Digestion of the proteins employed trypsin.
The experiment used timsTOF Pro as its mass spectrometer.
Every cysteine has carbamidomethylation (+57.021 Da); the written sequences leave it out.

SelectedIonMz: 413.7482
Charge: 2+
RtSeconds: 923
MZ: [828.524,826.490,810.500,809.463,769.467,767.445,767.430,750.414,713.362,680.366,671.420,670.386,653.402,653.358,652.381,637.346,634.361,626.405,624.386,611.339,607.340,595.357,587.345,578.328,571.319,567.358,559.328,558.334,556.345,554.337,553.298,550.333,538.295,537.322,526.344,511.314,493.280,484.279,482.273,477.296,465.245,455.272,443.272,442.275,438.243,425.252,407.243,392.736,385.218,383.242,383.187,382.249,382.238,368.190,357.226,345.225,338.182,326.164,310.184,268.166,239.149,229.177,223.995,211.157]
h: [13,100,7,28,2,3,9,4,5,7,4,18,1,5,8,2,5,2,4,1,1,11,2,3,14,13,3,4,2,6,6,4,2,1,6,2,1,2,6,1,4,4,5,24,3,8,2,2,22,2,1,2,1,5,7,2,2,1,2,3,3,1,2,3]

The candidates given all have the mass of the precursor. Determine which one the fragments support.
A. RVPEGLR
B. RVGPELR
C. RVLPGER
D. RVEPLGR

Answer: D
Matching b and y ions: 5 for A, 3 for B, 3 for C and 8 for D.

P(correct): 0.99
Assignments:
| m/z | ion |
|---|---|
| 239.149 | b2-NH3 |
| 268.166 | int PLG |
| 345.225 | y3 |
| 357.226 | a3 |
| 368.190 | b3-NH3 |
| 385.218 | b3 |
| 425.252 | y4-NH3 |
| 442.275 | y4 |
| 465.245 | b4-NH3 |
| 482.273 | b4 |
| 567.358 | a5 |
| 571.319 | y5 |
| 578.328 | b5-NH3 |
| 595.357 | b5 |
| 624.386 | a6 |
| 634.361 | b6-H2O |
| 652.381 | b6 |
| 653.358 | y6-NH3 |
| 670.386 | y6 |
| 826.490 | p |
Likely also present: RLGQVVR (2+, m/z 414.26): b4 455.272, b5 554.337, y5 558.334, y6 671.420